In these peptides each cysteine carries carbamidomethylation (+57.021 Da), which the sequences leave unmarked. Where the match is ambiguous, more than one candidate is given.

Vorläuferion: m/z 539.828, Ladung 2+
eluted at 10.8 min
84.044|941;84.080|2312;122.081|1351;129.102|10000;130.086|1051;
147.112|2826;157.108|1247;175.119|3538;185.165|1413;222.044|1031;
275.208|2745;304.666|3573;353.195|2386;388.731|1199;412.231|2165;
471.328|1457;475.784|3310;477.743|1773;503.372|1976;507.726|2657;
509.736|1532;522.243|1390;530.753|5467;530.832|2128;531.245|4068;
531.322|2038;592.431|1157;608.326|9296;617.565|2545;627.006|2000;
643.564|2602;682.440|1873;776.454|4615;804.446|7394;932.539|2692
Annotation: y1 +K (147.112), y2 +K (275.208), y4 +PV (471.328), b5 (608.326), b5++ (304.666), b6++ +P (353.195), b7 +V (804.446), b8 +K (932.539), y1-H2O (129.102), y1-NH3 (130.086), a7 (776.454), Imm-Q-NH3 (84.044), Imm-K-NH3 (84.080)
Top hit: RHSVQPVKK
Estimated confidence: 95%
PTMs: none
Bonds covered: 4 of 8
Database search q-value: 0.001
Residues whose order the peaks leave open: R1-Q5

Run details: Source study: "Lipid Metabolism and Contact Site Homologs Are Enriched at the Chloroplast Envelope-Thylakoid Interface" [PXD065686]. Organism: Lathyrus oleraceus. Experimental condition: material: chloroplast membrane fraction; extract: sucrose gradient membrane fraction, in-gel tryptic digest. Digested with trypsin. Mass spectrometer: Orbitrap Eclipse.